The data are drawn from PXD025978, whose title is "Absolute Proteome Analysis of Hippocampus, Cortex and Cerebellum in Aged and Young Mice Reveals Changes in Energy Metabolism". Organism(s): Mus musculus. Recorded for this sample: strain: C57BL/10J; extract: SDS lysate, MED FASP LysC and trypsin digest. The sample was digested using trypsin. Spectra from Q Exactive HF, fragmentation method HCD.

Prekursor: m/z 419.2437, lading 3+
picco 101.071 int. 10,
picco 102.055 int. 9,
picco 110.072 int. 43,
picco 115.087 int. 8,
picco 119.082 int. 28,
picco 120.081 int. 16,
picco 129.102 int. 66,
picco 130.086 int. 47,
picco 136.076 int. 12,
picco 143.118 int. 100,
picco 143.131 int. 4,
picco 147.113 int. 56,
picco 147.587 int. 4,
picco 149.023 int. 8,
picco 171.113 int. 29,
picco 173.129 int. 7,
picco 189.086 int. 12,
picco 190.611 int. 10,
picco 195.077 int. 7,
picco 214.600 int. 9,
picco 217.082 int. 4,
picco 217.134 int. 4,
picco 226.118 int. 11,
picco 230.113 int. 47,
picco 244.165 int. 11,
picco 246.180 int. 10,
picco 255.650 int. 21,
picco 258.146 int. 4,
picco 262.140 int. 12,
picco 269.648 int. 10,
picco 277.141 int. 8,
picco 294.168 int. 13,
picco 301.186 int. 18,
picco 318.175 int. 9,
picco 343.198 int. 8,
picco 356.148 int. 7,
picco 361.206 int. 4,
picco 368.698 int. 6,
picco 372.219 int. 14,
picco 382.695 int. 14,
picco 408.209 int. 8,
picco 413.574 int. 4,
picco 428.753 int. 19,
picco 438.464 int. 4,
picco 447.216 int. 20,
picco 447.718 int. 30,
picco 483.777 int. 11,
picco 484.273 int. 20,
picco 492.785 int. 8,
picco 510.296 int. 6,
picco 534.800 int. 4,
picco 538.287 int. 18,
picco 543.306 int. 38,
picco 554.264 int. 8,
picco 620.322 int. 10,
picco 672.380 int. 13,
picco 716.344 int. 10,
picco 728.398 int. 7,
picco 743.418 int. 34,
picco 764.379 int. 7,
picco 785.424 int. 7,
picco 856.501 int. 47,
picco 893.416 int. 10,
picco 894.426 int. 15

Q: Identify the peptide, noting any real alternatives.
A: AVTQLANRTPGK (prob. 99%)

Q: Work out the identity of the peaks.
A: 101.07 -> immonium Q, 129.10 -> y1-H2O, 130.09 -> y1-NH3, 143.12 -> a2, 147.11 -> y1, 171.11 -> b2, 230.11 -> internal TQ, 244.17 -> a3, 301.19 -> y3, 343.20 -> internal TQL, 428.75 -> y8(2+), 483.78 -> y9-H2O(2+), 484.27 -> y9-NH3(2+), 492.79 -> y9(2+), 534.80 -> y10-NH3(2+), 543.31 -> y10(2+), 672.38 -> y6, 743.42 -> y7, 856.50 -> y8